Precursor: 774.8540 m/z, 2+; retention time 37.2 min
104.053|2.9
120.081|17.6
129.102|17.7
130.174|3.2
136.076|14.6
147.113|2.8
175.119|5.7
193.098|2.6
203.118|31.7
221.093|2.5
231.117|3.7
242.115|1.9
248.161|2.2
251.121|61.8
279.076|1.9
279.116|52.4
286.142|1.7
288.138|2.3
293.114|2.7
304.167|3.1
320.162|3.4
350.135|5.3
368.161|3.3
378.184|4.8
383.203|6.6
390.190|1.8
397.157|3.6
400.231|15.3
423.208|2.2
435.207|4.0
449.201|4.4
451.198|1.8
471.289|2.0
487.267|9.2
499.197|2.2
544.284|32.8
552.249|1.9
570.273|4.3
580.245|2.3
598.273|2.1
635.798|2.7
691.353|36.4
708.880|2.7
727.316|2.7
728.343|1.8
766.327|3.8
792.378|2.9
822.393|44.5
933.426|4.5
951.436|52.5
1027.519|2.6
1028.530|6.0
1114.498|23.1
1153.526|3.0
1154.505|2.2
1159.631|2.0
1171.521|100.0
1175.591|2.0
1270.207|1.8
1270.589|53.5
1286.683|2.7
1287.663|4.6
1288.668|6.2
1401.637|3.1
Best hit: FMVGYEMFGSPQR (prob. 99%)
Matched intensity: 82%; Bonds covered: 11 of 12; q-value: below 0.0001; Taxon: Cellulophaga lytica; Neutral mass: 1547.693 Da; Order taken from the database: P11-Q12
Fragment matches: {"y1": 175.119, "y3": 400.231, "y4": 487.267, "y5": 544.284, "y6": 691.353, "y7": 822.393, "y8": 951.436, "y9": 1114.498, "y10": 1171.521, "y11": 1270.589, "y11^2+": 635.798, "y12": 1401.637, "b2": 279.116, "b3": 378.184, "b4": 435.207, "b5": 598.273, "b6": 727.316, "y3-NH3": 383.203, "y8-H2O": 933.426, "y10-NH3": 1154.505, "a2": 251.121, "a5": 570.273, "GY-CO internal": 193.098, "GY internal": 221.093, "MV internal": 231.117, "GSP internal": 242.115, "MVG internal": 288.138, "YE internal": 293.114, "VGY internal": 320.162, "GYE internal": 350.135, "VGYE internal": 449.201, "MVGY internal": 451.198, "immonium M": 104.053, "immonium F": 120.081, "immonium Y": 136.076}

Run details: Organisms in this study: Cellulophaga lytica and Pseudosulfitobacter pseudonitzschiae. Recorded for this sample: material: cells from agar colonies; medium: RMAR agar (1.2% agar). Digestion of the proteins employed trypsin. Setup: Orbitrap Exploris 480, HCD.